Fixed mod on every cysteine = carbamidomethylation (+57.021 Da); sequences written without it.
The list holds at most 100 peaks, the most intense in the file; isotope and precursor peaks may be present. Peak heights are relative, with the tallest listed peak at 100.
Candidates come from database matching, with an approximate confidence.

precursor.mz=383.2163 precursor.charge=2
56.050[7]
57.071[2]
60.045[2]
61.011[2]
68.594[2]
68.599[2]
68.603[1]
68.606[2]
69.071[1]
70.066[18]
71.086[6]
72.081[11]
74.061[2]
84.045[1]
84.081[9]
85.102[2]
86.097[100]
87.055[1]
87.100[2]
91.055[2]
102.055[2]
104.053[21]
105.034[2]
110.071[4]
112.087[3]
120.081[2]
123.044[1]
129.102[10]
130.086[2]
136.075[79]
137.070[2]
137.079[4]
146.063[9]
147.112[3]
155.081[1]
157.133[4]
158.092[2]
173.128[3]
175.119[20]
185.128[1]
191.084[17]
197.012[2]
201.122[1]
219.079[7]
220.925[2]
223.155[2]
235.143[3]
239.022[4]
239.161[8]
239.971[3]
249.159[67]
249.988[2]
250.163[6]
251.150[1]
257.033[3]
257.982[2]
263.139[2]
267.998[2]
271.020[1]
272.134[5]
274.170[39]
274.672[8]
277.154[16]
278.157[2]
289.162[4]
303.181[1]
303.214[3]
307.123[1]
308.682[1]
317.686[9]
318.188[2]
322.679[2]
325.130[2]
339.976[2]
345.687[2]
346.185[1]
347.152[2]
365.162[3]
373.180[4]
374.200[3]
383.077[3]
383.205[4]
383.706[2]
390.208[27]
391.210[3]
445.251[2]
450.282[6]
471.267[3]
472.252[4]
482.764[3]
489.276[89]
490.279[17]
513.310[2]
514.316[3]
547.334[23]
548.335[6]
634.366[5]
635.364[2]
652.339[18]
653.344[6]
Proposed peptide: LYVTGGR
Assignment confidence: confident, 98%
Modifications: none
Molecular formula: C34H56N10O10
Mass error: -0.1 ppm
Backbone bonds with an ion: 5 of 6
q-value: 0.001
Measured neutral mass: 764.418 Da
Residues whose order the peaks leave open: none
Assigned peaks: immonium V 72.081, immonium T 74.061, immonium L/I 86.097, immonium L/I iso1 87.100, immonium R-NH3 112.087, immonium Y 136.075, immonium Y iso1 137.079, y1-NH3 158.092, internal VT-CO 173.128, y1 175.119, internal VT 201.122, internal YV-CO 235.143, a2 249.159, a2 iso1 250.163, internal YV 263.139, y3-NH3 272.134, b2 277.154, b2 iso1 278.157, y3 289.162, y4-NH3 373.180, y4 390.208, y4 iso1 391.210, y5-H2O 471.267, y5-NH3 472.252, y5 489.276, y5 iso1 490.279, y6 652.339, y6 iso1 653.344

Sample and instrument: The study's record names Homo sapiens and Mus musculus. Digestion: trypsin. Data acquired on Q Exactive.